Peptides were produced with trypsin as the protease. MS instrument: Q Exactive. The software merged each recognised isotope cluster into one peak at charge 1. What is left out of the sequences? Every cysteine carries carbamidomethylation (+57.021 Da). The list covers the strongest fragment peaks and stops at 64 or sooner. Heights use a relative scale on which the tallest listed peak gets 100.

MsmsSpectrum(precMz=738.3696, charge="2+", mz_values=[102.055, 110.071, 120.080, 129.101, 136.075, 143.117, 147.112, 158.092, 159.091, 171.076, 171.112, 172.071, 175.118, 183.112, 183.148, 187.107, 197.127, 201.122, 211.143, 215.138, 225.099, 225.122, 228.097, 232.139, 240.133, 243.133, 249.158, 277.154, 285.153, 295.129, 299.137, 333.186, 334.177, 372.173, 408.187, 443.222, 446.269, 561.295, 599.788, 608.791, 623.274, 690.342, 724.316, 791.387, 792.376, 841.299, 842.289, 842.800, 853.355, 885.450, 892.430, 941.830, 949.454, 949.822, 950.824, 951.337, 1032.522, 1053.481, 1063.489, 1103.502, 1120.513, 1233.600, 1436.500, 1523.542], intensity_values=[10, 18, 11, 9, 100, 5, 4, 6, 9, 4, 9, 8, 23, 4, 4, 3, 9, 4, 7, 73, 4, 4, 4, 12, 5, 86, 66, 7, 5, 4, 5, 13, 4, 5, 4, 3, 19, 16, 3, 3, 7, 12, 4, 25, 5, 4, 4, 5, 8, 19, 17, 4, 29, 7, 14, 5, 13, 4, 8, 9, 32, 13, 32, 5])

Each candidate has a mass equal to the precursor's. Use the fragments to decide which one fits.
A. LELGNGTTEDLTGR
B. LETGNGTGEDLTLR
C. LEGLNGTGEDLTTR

A, LELGNGTTEDLTGR.

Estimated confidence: very strong
Identified fragments:
mz,ion
175.118,y1
232.139,y2
333.186,y3
446.269,y4
561.295,y5
690.342,y6
791.387,y7
892.430,y8
949.454,y9
1063.489,y10
1120.513,y11
1233.600,y12
243.133,b2
158.092,y1-NH3
608.791,y12-NH3^2
225.122,b2-H2O
215.138,a2
143.117,internal LG-CO
171.112,internal LG
172.071,internal GN
285.153,internal LGN
102.055,immonium E